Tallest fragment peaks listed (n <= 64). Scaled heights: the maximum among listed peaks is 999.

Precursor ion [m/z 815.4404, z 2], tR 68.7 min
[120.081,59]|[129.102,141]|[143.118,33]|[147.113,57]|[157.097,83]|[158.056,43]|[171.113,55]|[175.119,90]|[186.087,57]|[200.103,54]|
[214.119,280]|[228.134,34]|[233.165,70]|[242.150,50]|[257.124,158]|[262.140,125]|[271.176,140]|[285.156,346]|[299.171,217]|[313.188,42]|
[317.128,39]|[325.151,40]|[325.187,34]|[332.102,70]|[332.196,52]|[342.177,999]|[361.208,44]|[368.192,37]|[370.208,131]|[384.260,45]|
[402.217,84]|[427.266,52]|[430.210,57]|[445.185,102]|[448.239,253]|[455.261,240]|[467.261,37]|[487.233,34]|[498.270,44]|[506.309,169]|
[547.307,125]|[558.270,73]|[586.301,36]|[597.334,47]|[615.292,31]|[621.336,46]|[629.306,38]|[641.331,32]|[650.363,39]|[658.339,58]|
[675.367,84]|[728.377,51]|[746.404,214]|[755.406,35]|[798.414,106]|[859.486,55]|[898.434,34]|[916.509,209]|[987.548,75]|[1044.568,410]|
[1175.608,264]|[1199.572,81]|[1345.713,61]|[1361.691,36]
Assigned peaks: 147.113 [y1 +K], 262.140 [y2 +D], 361.208 [y3 +V], 448.239 [y4 +S], 547.307 [y5 +V], 675.367 [y6 +Q], 746.404 [y7 +A], 859.486 [y8 +I], 916.509 [y9 +G], 987.548 [y10 +A], 1044.568 [y11 +G], 1175.608 [y12 +M], 1345.713 [y14 +GL], 157.097 [b1 +(+43.01)-L], 214.119 [b2 +G], 285.156 [b3 +A], 342.177 [b4 +G], 455.261 [b5 +L], 586.301 [b6 +M], 658.339 [y6-NH3], 129.102 [a1], 427.266 [a5], 143.118 [internal GL-CO], 171.113 [internal GL], 186.087 [internal GAG], 200.103 [internal AQ], 228.134 [internal QV], 242.150 [internal AGL], 299.171 [internal AQV], 313.188 [internal IAQ], 317.128 [internal MGAG], 370.208 [internal GIAQ]
Sequence: (+43.01)-LGAGLMGAGIAQVSVDK
Probability: 90%
Alternatives: -
Formula: C69H120N20O23S | Matched intensity: 71% | From protein: Trifunctional enzyme subunit alpha, mitochondrial (HADHA, P40939) | Precursor neutral mass: 1628.866 Da

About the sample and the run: Sample from Homo sapiens. Sample conditions: clinical group: histologically normal; time: adult; material: CD4+ T cells; extract: basic reversed-phase peptide fractionation; method: basic reversed-phase fractionation, LTQ Orbitrap Elite; fraction: 13. Fragmentation mode: HCD.